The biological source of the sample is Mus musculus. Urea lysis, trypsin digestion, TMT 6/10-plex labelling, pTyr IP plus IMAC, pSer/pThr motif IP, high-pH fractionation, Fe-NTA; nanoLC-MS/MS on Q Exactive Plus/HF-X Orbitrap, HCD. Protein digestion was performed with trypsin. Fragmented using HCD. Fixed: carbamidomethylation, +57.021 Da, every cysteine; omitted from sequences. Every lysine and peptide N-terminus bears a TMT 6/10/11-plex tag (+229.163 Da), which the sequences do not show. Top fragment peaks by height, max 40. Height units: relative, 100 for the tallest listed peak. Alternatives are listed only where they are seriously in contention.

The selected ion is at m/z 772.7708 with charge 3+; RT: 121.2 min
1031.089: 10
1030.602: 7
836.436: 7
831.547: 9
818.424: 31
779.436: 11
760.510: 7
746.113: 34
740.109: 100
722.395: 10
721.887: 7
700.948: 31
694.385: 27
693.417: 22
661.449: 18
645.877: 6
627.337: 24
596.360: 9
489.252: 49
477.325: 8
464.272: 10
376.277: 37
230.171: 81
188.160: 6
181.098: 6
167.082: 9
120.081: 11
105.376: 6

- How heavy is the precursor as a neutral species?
  Taking the proton mass 1.00728 off the m/z and then multiplying by 3 gives 2315.291 Da.

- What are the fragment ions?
  - 120.081: immonium F
- 230.171: tag ion
- 376.277: y1
- 477.325: y2
- 489.252: b3
- 661.449: y4
- 694.385: b9-H3PO4++
- 700.948: y9++
- 740.109: parent-H3PO4+++
- 760.510: y5
- 779.436: b11-H3PO4++
- 818.424: b6-H3PO4
- 831.547: y6

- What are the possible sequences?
  GSDLFS(ph)PKDAVAITK
Est. probability: 99%

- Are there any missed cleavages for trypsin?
  Missed after K8; count 1.

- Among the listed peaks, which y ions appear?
  y1, y2, y4, y5, y6 and y9.

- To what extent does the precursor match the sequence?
  The calculated m/z equals 772.7655; accordingly, the error equals +6.9 ppm.